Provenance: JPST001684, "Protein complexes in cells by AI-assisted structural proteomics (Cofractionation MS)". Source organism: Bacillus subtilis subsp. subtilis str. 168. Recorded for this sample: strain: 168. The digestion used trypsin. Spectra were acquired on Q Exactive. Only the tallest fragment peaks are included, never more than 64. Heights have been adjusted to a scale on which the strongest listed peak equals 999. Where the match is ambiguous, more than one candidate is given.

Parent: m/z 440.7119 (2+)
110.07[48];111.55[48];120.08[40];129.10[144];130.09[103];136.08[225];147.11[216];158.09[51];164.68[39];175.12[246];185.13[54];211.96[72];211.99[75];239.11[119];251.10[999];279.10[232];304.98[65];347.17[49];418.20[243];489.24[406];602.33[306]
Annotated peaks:
  175.12 y1
  347.17 y3
  418.20 y4
  489.24 y5
  602.33 y6
  279.10 b2
  158.09 y1-NH3
  251.10 a2
  185.13 int. LA
  136.08 imm Y
Sequence: DYLAAGDR (0.99)
Molecular formula: C37H57N11O14; Precursor mass error: +0.7 ppm; Intensity explained: 74%; From protein: ATP-dependent helicase/nuclease subunit A (addA, P23478); Species: Bacillus subtilis; Order not shown by the fragments: D1-Y2, G6-D7